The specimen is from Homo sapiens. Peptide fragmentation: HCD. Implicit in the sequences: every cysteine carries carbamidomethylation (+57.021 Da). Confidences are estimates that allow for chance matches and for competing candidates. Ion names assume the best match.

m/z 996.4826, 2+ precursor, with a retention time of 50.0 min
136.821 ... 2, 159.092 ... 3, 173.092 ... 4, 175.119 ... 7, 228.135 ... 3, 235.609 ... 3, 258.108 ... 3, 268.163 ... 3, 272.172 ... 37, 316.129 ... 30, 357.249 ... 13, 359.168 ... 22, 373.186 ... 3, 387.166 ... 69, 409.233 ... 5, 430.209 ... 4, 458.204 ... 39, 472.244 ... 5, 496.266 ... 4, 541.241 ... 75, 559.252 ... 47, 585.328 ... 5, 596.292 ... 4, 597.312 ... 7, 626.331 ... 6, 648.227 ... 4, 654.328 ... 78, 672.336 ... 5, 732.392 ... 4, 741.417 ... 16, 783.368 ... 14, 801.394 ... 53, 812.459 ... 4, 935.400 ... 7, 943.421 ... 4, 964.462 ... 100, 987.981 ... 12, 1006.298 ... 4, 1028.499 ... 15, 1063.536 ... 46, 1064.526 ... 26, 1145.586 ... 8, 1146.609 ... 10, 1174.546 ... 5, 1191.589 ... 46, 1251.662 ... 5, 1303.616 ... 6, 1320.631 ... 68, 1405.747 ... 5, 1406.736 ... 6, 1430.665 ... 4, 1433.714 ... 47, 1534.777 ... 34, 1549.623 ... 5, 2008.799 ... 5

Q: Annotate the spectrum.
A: y8 at 964.46, y6 at 654.33, b6-H2O at 541.24, b4 at 387.17, y11 at 1320.63, y7 at 801.39, b6 at 559.25, y12 at 1433.71, b11 at 1191.59, y9 at 1063.54, b5 at 458.20, y2 at 272.17, y13 at 1534.78, b3 at 316.13, b10 at 1028.50, b8-H2O at 783.37, p-NH3^2+ at 987.98, y5 at 597.31, y1 at 175.12, y11-NH3 at 1303.62, y3 at 409.23, b11-NH3 at 1174.55, b7 at 672.34, int(TLEQ) at 472.24, int(AT) at 173.09, a5 at 430.21, y4 at 496.27, y10^2+ at 596.29, int(EQ) at 258.11, int(QV) at 228.14

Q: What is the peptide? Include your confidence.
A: (pyro)-QGFAATLEQVYFGTSHPR (confidence 99%)

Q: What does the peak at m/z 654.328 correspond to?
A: The peak at m/z 654.328 is y6: the last 6 residues (GTSHPR), charge 1+.

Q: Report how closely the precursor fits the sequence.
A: Theoretical m/z 996.4841; mass error -1.5 ppm.

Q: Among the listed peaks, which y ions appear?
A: y1, y2, y3, y4, y5, y6, y7, y8, y9, y10, y11, y12 and y13.

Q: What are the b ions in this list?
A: b3, b4, b5, b6, b7, b10 and b11.